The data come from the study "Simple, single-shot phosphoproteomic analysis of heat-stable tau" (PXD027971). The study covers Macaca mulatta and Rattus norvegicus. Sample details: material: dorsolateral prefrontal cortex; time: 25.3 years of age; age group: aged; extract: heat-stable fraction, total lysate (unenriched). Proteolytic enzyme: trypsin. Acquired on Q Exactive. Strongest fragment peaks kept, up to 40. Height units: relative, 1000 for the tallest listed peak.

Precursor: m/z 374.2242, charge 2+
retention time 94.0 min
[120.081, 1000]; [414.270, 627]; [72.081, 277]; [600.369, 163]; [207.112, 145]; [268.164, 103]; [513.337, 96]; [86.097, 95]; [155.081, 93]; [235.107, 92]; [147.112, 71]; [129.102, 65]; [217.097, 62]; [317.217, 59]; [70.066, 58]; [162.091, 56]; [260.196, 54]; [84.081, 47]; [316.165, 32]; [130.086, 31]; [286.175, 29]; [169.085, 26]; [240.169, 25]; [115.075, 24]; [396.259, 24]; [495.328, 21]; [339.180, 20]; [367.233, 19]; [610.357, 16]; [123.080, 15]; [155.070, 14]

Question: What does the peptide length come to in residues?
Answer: Length: 7 residues.

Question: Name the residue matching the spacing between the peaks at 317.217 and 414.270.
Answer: Observed difference: 97.053. Matching residue: proline (P). Residue mass: 97.053.

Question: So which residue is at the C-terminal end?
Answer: Lysine, symbol K.

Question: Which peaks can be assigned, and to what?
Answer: 147.112 y1 +K, 260.196 y2 +L, 317.217 y3 +G, 414.270 y4 +P, 513.337 y5 +V, 600.369 y6 +S, 235.107 b2 +FS, 129.102 y1-H2O, 130.086 y1-NH3, 396.259 y4-H2O, 217.097 b2-H2O, 316.165 b3-H2O, 207.112 a2, 155.081 internal PG, 268.164 internal PGL, 367.233 internal VPGL, 70.066 imm P, 72.081 imm V, 84.081 imm K-NH3, 86.097 imm L/I, 120.081 imm F

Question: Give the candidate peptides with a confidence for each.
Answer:
1. FSVPGLK: very high

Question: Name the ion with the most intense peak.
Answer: Identity of m/z 120.081: imm F - the immonium ion of phenylalanine.

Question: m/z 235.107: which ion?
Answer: m/z 235.107 corresponds to b2, i.e. the first 2 residues (FS), charge 1+.

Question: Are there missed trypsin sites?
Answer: No missed cleavages.